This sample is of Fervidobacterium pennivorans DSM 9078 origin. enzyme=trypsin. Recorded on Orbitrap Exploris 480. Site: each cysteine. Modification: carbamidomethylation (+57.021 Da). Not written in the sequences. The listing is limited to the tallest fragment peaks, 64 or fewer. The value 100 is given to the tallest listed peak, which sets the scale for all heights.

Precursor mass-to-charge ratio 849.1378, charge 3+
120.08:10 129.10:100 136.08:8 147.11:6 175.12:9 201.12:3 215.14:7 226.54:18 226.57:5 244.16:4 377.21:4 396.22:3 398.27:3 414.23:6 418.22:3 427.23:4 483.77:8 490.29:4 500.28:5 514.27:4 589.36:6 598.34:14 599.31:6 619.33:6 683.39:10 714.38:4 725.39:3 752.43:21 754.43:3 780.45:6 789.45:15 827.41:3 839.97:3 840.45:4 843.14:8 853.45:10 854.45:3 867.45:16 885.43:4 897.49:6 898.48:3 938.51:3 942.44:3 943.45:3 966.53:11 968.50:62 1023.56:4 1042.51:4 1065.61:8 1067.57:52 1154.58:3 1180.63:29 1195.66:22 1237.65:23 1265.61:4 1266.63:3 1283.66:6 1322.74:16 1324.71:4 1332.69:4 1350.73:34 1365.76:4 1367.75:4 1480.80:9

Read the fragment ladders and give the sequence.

With m/z 849.1378 and charge 3+, the precursor has a neutral mass of 2544.392 Da.

Here is the y series, read from the C-terminus and starting from water plus a proton (19.018):
y1 175.12: +156.10 = R
y3 377.21: +202.09 = a gap (could be A + M, or T + T, in either order)
y4 490.29: +113.08 = L/I
y5 589.36: +99.07 = V
y6 752.43: +163.07 = Y
y7 867.45: +115.02 = D
y8 968.50: +101.05 = T
y9 1067.57: +99.07 = V
y10 1195.66: +128.09 = K
y12 1365.76: +170.10 = a gap (could be A + V, or G + L/I, in either order)
y13 1480.80: +115.04 = D
Step from the final y ion to the whole peptide (MH+): 1064.60 = a gap (residues unknown)

Take a proton (1.007) as the start and read the b series from the N-terminus:
b? 500.28: +499.27 = a gap (residues unknown)
b? 725.39: +225.11 = a gap (could be P + Q, in either order)
b? 853.45: +128.06 = Q
b? 966.53: +113.08 = L/I
b? 1065.61: +99.08 = V
b? 1180.63: +115.02 = D
b? 1237.65: +57.02 = G
b? 1350.73: +113.08 = L/I

So far the sequence reads {499.27}{225.11}QLVDGLKVTDYVL{202.09}R, with masses in place of the unread parts. L = Leu or Ile.

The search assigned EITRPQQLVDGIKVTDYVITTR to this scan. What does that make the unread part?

EITR weighs 499.275, for the gap of 499.27.
PQ weighs 225.111, for the gap of 225.11.
TT weighs 202.095, for the gap of 202.09.
The peptide's calculated mass is 2544.391 Da.

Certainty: 99%
Peak identities: 175.12 y1 +R, 377.21 y3 +TT, 490.29 y4 +I, 589.36 y5 +V, 752.43 y6 +Y, 867.45 y7 +D, 968.50 y8 +T, 1067.57 y9 +V, 1195.66 y10 +K, 598.34 y10²⁺, 1365.76 y12 +GI, 683.39 y12²⁺, 1480.80 y13 +D, 1023.56 y18²⁺, 500.28 b4, 725.39 b6 +PQ, 853.45 b7 +Q, 427.23 b7²⁺, 966.53 b8 +L, 483.77 b8²⁺, 1065.61 b9 +V, 1180.63 b10 +D, 1237.65 b11 +G, 619.33 b11²⁺, 1350.73 b12 +I, 789.45 b14²⁺ +KV, 839.97 b15²⁺ +T, 897.49 b16²⁺ +D, 418.22 b7-H2O²⁺, 780.45 b14-H2O²⁺, 215.14 a2, 1322.74 a12, 843.14 p-H2O³⁺, 201.12 int(VT), 398.27 int(GIKV), 414.23 int(DGIK), 136.08 imm Y